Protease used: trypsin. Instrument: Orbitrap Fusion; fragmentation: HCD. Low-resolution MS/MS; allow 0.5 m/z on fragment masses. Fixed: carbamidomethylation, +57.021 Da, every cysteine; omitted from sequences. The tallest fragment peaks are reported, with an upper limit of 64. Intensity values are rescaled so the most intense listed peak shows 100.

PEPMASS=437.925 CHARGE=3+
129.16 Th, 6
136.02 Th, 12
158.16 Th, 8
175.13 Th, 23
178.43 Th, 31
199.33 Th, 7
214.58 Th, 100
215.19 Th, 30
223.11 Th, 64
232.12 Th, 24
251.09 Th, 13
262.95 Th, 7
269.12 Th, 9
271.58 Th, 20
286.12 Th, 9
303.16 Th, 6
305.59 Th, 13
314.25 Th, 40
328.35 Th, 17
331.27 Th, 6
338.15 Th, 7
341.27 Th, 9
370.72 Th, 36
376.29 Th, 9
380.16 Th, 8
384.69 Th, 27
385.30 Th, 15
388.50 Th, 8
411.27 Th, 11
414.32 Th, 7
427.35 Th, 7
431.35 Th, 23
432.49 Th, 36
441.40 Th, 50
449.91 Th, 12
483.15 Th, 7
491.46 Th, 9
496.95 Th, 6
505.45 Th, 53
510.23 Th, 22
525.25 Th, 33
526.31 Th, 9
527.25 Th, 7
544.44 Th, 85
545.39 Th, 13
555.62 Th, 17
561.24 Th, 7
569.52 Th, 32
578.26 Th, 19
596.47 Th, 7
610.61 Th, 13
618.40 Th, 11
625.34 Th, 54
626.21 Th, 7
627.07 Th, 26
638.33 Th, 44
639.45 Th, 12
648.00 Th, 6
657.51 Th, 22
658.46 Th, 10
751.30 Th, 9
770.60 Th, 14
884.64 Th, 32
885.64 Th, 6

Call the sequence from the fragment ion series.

Precursor m/z = 437.925, charge = 3+, neutral mass = 1310.753 Da.

Starting from water plus a proton (19.018), the y series reads from the C-terminus:
y1 175.13: +156.11 = R
y2 303.16: +128.03 = K/Q
y3 431.35: +128.19 = K/Q
y4 544.44: +113.09 = L/I
y5 657.51: +113.07 = L/I
y6 770.60: +113.09 = L/I
y7 884.64: +114.04 = N
Delta mass, final y ion to intact peptide (MH+): 427.12 = an open gap

That gives <427.12>NLLL(K/Q)(K/Q)R; these steps do not settle the rest. Mass does not tell L from I, so L stands for either.

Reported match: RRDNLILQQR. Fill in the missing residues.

RRD accounts for the 427.12 gap (calc. 427.229).
The whole peptide comes to 1310.753 Da, against 1310.753 measured.

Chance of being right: 0.99
Peak assignments: 129.16 a1, 158.16 y1-NH3, 175.13 y1, 214.58 b3++, 303.16 y2, 328.35 b5++, 384.69 b6++, 411.27 b3-NH3, 414.32 y3-NH3, 431.35 y3, 441.40 b7++, 491.46 y8-H2O++, 505.45 b8++, 544.44 y4, 545.39 y4 isotope, 569.52 b9++, 657.51 y5, 658.46 y5 isotope, 770.60 y6, 884.64 y7, 885.64 y7 isotope